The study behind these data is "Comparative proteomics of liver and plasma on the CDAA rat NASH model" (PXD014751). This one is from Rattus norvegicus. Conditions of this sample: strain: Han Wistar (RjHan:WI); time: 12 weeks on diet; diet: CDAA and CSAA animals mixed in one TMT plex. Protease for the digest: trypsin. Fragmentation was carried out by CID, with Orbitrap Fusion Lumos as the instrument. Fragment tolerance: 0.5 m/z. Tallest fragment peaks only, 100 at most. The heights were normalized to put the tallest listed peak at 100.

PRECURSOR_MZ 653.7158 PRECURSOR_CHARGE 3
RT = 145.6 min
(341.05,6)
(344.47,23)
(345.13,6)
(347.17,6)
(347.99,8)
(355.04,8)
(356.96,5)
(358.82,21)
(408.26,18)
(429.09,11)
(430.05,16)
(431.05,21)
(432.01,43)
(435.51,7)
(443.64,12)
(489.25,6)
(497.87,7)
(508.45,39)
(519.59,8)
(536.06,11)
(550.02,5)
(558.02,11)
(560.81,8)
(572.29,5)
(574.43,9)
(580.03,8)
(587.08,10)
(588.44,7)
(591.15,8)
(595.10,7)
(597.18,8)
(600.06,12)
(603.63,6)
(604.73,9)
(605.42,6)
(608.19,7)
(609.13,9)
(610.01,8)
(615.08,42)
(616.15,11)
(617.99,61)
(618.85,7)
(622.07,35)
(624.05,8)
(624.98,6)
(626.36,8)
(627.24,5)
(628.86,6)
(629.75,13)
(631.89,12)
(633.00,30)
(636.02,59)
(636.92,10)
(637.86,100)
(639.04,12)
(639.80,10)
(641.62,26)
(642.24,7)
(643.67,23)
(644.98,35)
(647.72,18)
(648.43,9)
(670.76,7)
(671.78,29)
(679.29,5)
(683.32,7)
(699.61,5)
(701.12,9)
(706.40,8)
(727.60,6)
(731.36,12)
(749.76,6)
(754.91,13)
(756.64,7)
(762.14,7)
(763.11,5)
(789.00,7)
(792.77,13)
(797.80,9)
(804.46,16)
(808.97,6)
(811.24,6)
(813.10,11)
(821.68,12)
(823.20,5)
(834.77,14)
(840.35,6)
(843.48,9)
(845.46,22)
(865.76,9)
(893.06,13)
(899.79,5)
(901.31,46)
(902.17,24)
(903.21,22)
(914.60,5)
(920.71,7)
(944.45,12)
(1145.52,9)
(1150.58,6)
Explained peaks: 617.99 [y5], 432.01 [y4], 615.08 [b7^2], 508.45 [b5^2], 622.07 [y11^2], 845.46 [y7], 358.82 [b2^2], 647.72 [precursor-H2O^3], 408.26 [b3^2], 792.77 [b10^2], 893.06 [b12^2], 600.06 [y5-H2O], 731.36 [y6], 944.45 [y8], 443.64 [b4^2], 558.02 [b6^2], 587.08 [b1], 843.48 [b11^2], 618.85 [y5 13C]
Interpretation: [+229.1629]-K[+229.1629]EVAEVNLWGTVR
Match confidence: 99%
Modifications: a TMT 6/10/11-plex tag on the N-terminus and a TMT 6/10/11-plex tag on K1; Monoisotopic mass: 1958.1355 Da; Bond coverage: 12 of 12; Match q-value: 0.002; Taxon: Rattus norvegicus; Measured neutral mass: 1958.126 Da; Termini: one end was not made by the enzyme; Residues whose order the peaks leave open: none